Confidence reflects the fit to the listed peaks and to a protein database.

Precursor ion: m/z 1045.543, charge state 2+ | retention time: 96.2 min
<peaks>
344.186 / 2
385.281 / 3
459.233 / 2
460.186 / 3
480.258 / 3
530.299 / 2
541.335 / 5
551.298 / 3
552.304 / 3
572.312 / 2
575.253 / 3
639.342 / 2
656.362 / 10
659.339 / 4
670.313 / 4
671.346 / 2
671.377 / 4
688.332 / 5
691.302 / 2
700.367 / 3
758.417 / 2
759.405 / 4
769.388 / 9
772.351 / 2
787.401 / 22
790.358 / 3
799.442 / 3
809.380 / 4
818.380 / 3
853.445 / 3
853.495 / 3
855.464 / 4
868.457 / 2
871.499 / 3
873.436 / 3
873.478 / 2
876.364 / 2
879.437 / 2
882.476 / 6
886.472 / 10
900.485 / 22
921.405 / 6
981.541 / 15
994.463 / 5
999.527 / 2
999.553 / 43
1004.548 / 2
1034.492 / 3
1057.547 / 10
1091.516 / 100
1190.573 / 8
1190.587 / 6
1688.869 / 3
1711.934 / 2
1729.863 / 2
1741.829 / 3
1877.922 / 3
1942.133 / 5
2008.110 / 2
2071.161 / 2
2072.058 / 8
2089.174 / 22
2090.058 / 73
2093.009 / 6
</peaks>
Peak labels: 480.258 y3, 541.335 b5, 551.298 y4, 656.362 b6, 759.405 a7, 769.388 b7-H2O, 787.401 b7, 809.380 y6, 882.476 b8-H2O, 900.485 b8, 981.541 b9-H2O, 994.463 y8, 999.553 b9, 1091.516 y9, 1190.587 y10, 1877.922 y16, 2090.058 p
Candidate: VLSLQDMLVPGQEEAFWK (near certain)
Modifications: none; Molecular formula: C96H148N22O28S; Theoretical neutral mass: 2089.0554 Da; Share of listed intensity explained: 65%; Backbone bonds with an ion: 10 of 17; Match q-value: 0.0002; Neutral mass: 2089.071 Da

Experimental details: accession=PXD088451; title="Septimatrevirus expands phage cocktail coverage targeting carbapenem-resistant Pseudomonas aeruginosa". Protein cleavage by trypsin. Which instrument? timsTOF HT.